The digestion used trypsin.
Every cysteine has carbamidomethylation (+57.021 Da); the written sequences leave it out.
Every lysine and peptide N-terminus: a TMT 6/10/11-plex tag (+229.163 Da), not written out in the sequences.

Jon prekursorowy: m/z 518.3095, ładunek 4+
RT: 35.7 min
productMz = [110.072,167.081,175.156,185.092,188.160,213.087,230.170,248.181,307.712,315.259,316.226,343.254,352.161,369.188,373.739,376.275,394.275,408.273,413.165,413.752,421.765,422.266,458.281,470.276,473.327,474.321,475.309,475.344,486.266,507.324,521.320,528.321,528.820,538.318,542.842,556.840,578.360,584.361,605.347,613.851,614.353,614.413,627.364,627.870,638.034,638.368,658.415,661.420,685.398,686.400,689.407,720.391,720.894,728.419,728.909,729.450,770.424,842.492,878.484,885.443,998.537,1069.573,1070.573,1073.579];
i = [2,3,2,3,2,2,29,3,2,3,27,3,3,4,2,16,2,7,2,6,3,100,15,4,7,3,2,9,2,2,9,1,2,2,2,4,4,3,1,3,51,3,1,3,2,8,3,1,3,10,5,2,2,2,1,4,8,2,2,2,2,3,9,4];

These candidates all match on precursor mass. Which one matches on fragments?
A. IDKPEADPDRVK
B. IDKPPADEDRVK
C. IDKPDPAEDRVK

Answer: A
Compare the matched b and y ions: 13 for A, 9 for B and 9 for C.

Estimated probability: 0.99
What each peak is: 185.092 (internal DP-CO); 213.087 (internal DP); 230.170 (tag ion); 307.712 (y3-NH3++); 315.259 (a1); 316.226 (y3++); 343.254 (b1); 369.188 (internal PDR); 373.739 (y4++); 376.275 (y1); 408.273 (b3++); 413.165 (internal PEAD); 413.752 (y5-NH3++); 422.266 (y5++); 458.281 (b2); 475.344 (y2); 521.320 (b5++); 538.318 (y10+++); 556.840 (b6++); 584.361 (internal KPE); 605.347 (b7-H2O++); 614.353 (b7++); 614.413 (y3-NH3); 720.391 (b9++); 720.894 (b9++ iso1); 729.450 (y4-NH3)